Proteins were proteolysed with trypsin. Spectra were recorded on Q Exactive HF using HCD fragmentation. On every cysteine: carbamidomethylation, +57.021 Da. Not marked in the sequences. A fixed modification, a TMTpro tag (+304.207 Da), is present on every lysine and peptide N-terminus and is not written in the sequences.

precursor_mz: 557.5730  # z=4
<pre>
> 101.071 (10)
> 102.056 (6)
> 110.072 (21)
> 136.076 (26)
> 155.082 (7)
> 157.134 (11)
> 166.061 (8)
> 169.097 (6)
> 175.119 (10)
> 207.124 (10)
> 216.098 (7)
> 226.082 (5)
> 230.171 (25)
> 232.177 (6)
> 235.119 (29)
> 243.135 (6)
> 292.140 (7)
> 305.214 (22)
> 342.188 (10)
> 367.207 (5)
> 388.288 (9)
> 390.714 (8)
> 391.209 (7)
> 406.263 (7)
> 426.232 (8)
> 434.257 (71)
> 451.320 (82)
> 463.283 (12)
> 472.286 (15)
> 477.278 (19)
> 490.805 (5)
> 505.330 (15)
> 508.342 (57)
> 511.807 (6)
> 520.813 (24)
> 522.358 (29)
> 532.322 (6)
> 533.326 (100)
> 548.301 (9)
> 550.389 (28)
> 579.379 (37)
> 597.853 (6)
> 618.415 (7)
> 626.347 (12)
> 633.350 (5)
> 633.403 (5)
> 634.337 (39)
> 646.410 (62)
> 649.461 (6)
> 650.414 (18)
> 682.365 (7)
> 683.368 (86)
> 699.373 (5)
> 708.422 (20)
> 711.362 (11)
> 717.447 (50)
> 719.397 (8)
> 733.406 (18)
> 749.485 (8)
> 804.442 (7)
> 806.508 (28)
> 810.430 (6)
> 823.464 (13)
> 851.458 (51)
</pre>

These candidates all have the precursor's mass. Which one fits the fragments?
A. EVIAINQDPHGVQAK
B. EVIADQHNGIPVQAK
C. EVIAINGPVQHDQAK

Candidate A, EVIAINQDPHGVQAK. Matched fragment ions of the b and y series: 12 for A, 8 for B and 8 for C.

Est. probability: 99%
Annotation: [(101.071, "imm(Q)"), (102.056, "imm(E)"), (110.072, "imm(H)"), (207.124, "int. PH-CO"), (235.119, "int. PH"), (292.140, "int. PHG"), (305.214, "intact tag"), (391.209, "int. PHGV"), (406.263, "a1"), (434.257, "b1"), (451.320, "y1"), (472.286, "y6²⁺"), (505.330, "a2"), (520.813, "y7²⁺"), (522.358, "y2"), (533.326, "b2"), (618.415, "a3"), (633.350, "y9-H2O²⁺"), (646.410, "b3"), (650.414, "y3"), (699.373, "y10²⁺"), (717.447, "b4"), (749.485, "y4"), (806.508, "y5")]
Likely interfering peptide: GTYGPAIEAGK, 3+, precursor 557.99. Ions: b2 463.283, y2 508.342, y3 579.379, b3 626.347, b4 683.368, y4 708.422, b6 851.458